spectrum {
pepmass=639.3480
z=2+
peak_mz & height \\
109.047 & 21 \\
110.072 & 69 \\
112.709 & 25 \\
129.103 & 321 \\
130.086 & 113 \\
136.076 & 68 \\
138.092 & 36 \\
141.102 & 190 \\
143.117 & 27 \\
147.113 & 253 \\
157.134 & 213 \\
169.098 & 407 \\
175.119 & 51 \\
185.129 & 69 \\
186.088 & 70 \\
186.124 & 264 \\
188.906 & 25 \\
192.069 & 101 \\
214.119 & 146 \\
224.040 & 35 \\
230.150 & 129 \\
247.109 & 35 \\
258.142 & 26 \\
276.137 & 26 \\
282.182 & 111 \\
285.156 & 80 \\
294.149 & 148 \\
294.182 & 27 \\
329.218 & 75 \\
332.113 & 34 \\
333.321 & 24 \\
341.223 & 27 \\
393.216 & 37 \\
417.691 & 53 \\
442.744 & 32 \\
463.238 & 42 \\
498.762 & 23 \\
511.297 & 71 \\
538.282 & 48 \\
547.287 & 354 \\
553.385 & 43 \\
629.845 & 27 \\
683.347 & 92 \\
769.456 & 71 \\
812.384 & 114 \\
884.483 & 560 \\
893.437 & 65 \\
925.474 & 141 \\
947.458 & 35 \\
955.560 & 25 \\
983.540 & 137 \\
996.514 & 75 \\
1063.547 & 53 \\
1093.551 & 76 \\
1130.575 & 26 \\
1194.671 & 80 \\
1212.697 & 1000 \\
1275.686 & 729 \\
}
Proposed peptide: ALPAIEGDHNLK
Certainty: 99%
Bond coverage: 7 of 11; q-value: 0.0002; Source protein: Acetyl-coenzyme A synthetase (acsA, P39062); Residues: 5-16; Species: Bacillus subtilis; Measured neutral mass: 1276.681 Da
Assigned peaks: Imm-H = 110.072, y1-H2O = 129.103, y1-NH3 = 130.086, y1 = 147.113, a2 = 157.134, b2 = 185.129, b3 = 282.182, y8++ = 463.238, y9++ = 498.762, y4 = 511.297, y10-H2O++ = 538.282, y10++ = 547.287, y6 = 683.347, y7 = 812.384, y8 = 925.474, y9 = 996.514, y10 = 1093.551

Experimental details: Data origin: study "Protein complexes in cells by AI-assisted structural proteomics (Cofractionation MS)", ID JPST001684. The biological material was derived from Bacillus subtilis subsp. subtilis str. 168. Cleavage enzyme: trypsin. For these measurements the instrument was Q Exactive.